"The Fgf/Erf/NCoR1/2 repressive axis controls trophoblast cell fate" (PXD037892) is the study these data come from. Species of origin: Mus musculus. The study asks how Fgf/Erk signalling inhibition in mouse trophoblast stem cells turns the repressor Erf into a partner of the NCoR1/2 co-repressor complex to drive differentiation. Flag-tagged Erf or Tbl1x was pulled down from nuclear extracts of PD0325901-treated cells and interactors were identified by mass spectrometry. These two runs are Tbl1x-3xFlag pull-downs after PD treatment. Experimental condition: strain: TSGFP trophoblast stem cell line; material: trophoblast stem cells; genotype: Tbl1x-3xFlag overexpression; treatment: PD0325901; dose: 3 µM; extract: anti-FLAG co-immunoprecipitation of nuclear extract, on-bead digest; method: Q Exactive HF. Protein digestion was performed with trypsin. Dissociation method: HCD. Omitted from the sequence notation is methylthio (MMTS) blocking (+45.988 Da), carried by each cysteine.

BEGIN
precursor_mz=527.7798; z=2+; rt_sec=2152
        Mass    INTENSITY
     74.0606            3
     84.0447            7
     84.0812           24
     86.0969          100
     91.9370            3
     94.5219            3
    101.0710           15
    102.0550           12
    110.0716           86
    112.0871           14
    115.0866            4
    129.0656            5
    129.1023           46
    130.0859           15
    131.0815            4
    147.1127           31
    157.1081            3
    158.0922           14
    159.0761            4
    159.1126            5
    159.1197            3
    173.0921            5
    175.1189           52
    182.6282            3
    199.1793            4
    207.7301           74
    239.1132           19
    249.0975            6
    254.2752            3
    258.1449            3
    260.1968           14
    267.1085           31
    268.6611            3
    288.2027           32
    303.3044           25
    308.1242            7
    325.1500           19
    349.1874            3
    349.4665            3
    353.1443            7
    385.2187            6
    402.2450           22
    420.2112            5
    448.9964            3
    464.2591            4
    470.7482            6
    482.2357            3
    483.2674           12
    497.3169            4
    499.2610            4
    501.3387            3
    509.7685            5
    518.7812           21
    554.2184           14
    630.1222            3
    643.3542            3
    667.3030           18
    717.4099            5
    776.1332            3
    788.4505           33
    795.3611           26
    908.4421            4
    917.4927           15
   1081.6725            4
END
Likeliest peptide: HEASELQIK
Probability correct: 99%
PTMs: none
Calculated monoisotopic mass: 1053.5455 Da
Backbone bonds with an ion: 7 of 8
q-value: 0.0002
Measured neutral mass: 1053.545 Da
Labelled peaks:
- imm. E-H2O, 84.0447
- imm. K-NH3, 84.0812
- imm. L/I, 86.0969
- imm. Q, 101.0710
- imm. E, 102.0550
- imm. H, 110.0716
- y1-H2O, 129.1023
- y1-NH3, 130.0859
- int. AS-CO, 131.0815
- y1, 147.1127
- int. AS, 159.0761
- a2, 239.1132
- b2-H2O, 249.0975
- y2, 260.1968
- b2, 267.1085
- b6-H2O 2+, 325.1500
- y4, 501.3387
- b5, 554.2184
- b6, 667.3030
- y6, 717.4099
- y7, 788.4505
- b7, 795.3611
- b8, 908.4421
- y8, 917.4927